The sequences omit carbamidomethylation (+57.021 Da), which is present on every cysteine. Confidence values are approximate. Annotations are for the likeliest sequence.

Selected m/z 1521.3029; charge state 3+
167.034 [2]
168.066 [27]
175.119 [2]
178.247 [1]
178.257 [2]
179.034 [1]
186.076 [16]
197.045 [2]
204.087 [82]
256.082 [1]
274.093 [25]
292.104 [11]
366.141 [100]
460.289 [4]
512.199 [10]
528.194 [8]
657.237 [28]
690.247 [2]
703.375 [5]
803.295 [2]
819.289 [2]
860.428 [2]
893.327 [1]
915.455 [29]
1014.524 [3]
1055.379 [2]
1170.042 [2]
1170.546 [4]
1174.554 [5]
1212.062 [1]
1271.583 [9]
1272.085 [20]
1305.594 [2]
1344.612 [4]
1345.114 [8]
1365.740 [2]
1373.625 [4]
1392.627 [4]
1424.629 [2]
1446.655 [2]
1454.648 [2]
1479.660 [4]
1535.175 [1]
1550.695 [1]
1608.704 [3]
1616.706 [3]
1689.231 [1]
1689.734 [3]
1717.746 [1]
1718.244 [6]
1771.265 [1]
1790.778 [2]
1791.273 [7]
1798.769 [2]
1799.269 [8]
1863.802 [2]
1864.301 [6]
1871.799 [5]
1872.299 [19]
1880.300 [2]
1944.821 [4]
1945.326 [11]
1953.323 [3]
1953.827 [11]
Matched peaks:
y(1): 175.119
y(4): 460.289
y(6): 703.375
y(8): 915.455
y(9): 1014.524
y(10): 1174.554
y(11): 1305.594
y(12): 1392.627
y(13): 1479.660
y(14): 1550.695
b(8): 860.428
b(13): 1424.629
HexNAc-2H2O: 168.066
HexNAc-H2O: 186.076
HexNAc: 204.087
NeuAc-H2O: 274.093
NeuAc: 292.104
HexHexNAc: 366.141
HexHexNAcFuc: 512.199
Hex2HexNAc: 528.194
HexHexNAcNeuAc: 657.237
Y0^2: 1170.042
Y1^2: 1271.583
Y1+Fuc^2: 1344.612
Y4^2: 1535.175
Y0^2 13C: 1170.546
Y1^2 13C: 1272.085
Y1+Fuc^2 13C: 1345.114
Top hit: GLTFQQN(+2221.79)ASSMCVPDQDTAIR picked at isotope +1
Match confidence: 0.90
Modified residues: an N-glycan of composition HexNAc4Hex6Fuc1NeuAc1 on N7; Elemental formula: C181H294N34O97S2; Intensity explained: 76%; Bonds covered: 10 of 20

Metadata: The origin of the sample is Homo sapiens. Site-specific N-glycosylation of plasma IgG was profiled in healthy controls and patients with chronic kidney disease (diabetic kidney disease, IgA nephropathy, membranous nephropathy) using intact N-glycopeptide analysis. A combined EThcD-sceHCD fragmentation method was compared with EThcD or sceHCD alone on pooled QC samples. The peptides result from digestion with trypsin. Acquired on Orbitrap Fusion Lumos with HCD.